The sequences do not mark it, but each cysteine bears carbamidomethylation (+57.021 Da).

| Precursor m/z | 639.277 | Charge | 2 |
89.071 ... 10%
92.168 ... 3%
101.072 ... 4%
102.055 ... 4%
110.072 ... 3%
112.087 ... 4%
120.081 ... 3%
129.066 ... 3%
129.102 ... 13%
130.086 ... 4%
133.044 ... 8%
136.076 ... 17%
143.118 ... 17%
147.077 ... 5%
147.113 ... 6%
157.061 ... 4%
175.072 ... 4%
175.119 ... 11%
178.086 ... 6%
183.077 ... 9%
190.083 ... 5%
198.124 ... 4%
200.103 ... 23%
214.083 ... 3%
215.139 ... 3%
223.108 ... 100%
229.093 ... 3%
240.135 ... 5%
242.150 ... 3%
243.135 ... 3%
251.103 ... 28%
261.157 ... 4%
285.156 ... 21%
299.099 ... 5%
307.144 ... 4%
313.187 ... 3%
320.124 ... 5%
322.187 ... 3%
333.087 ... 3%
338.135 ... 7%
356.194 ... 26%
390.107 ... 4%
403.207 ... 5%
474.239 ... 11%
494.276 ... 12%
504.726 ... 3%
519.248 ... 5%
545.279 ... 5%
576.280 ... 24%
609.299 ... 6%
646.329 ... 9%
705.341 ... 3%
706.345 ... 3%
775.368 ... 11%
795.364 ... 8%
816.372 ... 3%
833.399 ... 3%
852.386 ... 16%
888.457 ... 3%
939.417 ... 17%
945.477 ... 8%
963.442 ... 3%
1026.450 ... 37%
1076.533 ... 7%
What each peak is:
E immonium	102.055
R-NH3 immonium	112.087
C(cam) immonium	133.044
y1	175.119
b3	333.087
b4	390.107
y4	403.207
y5	474.239
y6	545.279
y7	646.329
y8	775.368
y9	888.457
y10	945.477
Peptide: DGCGLETAAGNGR, probability 90%
Mods: only the fixed ones
Formula: C48H80N18O21S
Calculated mass: 1276.5466 Da
Backbone bonds with an ion: 8 of 12
Source protein: Prefoldin subunit 3 (Vbp1, P61759)
Location: 6-18
Species: Mus musculus
Neutral mass: 1276.539 Da
Probably mixed in: SYSSGGEDGYVR [z=2] - b2 251.103, b3 338.135, y4 494.276, y5 609.299, y7 795.364, y8 852.386, y9 939.417, y10 1026.450

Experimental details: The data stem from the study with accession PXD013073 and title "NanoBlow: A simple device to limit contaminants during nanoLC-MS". organism=Mus musculus. The sample: material: brain tryptic digest; dose: 100 ng peptide injected. Cleaved with trypsin. The spectra come from Q Exactive, and fragmentation was by HCD.